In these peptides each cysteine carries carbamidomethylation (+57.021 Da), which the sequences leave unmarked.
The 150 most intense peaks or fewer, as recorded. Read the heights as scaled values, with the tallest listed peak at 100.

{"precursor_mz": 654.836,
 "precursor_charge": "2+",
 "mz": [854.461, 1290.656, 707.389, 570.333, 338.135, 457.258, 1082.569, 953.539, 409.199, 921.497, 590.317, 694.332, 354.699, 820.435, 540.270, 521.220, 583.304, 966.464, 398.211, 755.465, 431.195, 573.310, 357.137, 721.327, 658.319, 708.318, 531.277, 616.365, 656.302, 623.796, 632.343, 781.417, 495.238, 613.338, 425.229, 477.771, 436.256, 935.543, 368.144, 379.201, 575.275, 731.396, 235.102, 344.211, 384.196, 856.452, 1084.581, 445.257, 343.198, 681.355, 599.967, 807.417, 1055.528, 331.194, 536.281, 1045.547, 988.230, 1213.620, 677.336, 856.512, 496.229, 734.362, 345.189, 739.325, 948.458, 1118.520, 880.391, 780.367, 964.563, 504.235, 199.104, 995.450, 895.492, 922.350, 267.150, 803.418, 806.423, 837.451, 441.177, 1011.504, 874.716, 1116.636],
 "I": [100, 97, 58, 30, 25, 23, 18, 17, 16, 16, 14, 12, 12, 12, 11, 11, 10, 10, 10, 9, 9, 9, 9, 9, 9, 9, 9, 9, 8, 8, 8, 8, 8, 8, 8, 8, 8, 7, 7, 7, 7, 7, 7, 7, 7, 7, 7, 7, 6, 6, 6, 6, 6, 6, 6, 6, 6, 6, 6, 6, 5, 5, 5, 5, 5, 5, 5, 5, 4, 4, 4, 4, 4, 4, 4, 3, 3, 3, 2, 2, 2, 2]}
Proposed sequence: EPEVFHLNPAR
How sure: 99%
Lower-ranked matches: -
Modifications: none | Calculated monoisotopic mass: 1307.6622 Da | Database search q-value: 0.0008 | Source protein: Carnitine O-palmitoyltransferase 2, mitochondrial (Cpt2, P52825) | Specificity: one end was not made by the enzyme | Stretches of unproven order: L7-N8, P9-R11
Assigned peaks:
199.104: a2
338.135: b3-H2O
570.333: y5
590.317: y10(2+)
707.389: y6
721.327: b6-H2O
854.461: y7
948.458: b8-H2O
953.539: y8
966.464: b8
1082.569: y9

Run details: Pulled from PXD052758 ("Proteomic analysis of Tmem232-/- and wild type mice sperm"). The sample material stems from Mus musculus. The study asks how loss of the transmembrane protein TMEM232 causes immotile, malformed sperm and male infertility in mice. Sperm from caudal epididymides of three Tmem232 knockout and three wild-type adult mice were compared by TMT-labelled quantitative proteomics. Proteins were digested with trypsin. Analysis was carried out on timsTOF Pro. Fragment m/z values are singly charged equivalents where a charge could be assigned, and as recorded otherwise.